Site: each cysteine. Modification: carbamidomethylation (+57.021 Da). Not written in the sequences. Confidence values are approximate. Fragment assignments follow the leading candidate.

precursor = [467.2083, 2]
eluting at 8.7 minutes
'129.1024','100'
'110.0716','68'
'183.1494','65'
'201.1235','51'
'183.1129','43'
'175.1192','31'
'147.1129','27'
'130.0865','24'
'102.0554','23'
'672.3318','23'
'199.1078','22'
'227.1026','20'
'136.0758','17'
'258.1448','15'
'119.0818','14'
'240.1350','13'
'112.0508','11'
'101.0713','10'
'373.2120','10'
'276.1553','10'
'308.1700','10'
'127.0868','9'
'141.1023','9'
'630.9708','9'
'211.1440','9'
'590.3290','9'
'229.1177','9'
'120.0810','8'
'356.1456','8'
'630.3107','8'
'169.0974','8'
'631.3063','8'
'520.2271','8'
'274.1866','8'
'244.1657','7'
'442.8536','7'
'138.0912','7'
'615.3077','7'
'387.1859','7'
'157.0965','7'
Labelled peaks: 175.1192 y1, 274.1866 y2, 615.3077 y5, 672.3318 y6, 102.0554 E immonium
Candidates: {"TCGPDEVR": "more likely than not, 75%"}
Precursor neutral mass: 932.402 Da

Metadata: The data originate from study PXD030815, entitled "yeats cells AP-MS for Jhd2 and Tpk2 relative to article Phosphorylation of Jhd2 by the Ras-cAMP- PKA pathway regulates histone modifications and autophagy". Sample organism: Saccharomyces cerevisiae. Enzymatic digestion was performed using trypsin. Fragment spectra were generated by HCD and measured on Q Exactive HF.